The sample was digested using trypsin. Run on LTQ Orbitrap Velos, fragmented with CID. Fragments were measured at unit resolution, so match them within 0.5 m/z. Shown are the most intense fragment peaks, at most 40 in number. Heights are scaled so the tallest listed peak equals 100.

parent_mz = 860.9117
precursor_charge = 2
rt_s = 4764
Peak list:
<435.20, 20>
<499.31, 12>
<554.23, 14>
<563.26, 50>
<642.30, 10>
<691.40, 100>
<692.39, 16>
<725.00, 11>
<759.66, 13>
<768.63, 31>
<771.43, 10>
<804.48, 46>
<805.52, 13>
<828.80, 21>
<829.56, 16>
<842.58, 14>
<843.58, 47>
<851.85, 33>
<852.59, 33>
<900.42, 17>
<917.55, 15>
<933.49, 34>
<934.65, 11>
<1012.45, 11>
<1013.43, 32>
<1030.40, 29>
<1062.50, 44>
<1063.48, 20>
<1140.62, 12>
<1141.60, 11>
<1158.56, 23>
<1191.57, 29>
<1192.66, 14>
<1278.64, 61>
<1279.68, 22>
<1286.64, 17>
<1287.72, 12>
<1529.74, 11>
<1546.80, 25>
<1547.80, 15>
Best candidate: unassigned
Neutral mass: 1719.809 Da